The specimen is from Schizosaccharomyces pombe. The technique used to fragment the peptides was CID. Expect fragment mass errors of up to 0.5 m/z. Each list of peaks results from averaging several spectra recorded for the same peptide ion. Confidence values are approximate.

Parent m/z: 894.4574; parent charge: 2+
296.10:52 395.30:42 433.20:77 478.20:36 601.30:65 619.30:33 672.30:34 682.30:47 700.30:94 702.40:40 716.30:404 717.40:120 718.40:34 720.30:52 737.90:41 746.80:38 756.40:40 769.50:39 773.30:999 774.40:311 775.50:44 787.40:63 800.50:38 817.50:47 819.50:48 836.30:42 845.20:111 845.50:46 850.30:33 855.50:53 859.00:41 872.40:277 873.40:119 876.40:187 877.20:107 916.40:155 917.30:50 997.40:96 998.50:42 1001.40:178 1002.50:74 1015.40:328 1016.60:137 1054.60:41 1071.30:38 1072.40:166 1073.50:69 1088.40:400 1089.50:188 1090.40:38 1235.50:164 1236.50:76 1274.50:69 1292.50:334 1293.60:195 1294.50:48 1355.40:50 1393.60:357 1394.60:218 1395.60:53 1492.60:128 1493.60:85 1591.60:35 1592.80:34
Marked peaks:
296.10 → b3
395.30 → b4
433.20 → y4
478.20 → b5-H2O
601.30 → y5-H2O
619.30 → y5
672.30 → a7
682.30 → b7-H2O
700.30 → b7
716.30 → y6
717.40 → y6+i
746.80 → y14²⁺
773.30 → y7
774.40 → y7+i
787.40 → b8
845.20 → y16²⁺
872.40 → y8
873.40 → y8+i
916.40 → b9
917.30 → b9+i
997.40 → b10-H2O
998.50 → b10-H2O+i
1001.40 → y9
1002.50 → y9+i
1015.40 → b10
1016.60 → b10+i
1054.60 → b11-H2O
1072.40 → b11
1073.50 → b11+i
1088.40 → y10
1089.50 → y10+i
1235.50 → y11
1236.50 → y11+i
1274.50 → y12-H2O
1292.50 → y12
1293.60 → y12+i
1393.60 → y13
1492.60 → y14
1493.60 → y14+i
1591.60 → y15
Top candidate: VPVVTGFSEVGPWGNSR
Estimated confidence: 99%
Theoretical neutral mass: 1786.9002 Da
Cleavages seen: 13 of 16
Protein: Fatty acid synthase subunit alpha (fas2, Q10289)
Position in protein: 974-990
Organism: Schizosaccharomyces pombe
Residues whose order the peaks leave open: G14-R17